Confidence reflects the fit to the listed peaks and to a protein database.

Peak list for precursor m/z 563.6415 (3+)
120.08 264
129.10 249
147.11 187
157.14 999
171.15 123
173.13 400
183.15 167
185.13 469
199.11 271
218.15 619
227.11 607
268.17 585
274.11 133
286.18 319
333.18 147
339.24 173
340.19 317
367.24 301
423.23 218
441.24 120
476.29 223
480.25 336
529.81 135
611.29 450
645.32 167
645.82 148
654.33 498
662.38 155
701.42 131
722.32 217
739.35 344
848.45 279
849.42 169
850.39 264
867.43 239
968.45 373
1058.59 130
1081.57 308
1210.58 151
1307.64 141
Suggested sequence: DGTFPLPIGESVTVTR (fairly high)
Modifications: none
Elemental formula: C75H121N19O25
Cleavages seen: 5 of 15
Order not shown by the fragments: D1-T3, F4-L6, P7-I8, G9-E10, S11-V12, T13-R16
Labelled peaks: 848.45 y8, 120.08 imm(F), 476.29 y4, 662.38 y6, 529.81 y10++, 274.11 b3, 1058.59 y10
Probably mixed in: ALTVPELTQQMFDAK, 3+, precursor 564.64. Ions: 147.11 y1, 185.13 b2, 218.15 y2, 286.18 b3, 333.18 y3, 480.25 y4, 739.35 y6, 1307.64 y11

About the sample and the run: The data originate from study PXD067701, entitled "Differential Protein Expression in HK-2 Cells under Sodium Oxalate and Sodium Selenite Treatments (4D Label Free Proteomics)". The sample analysed here came from Homo sapiens. Sample details: strain: HK-2; material: cells. The proteins underwent trypsin digestion. Spectra were recorded on Q Exactive using HCD fragmentation.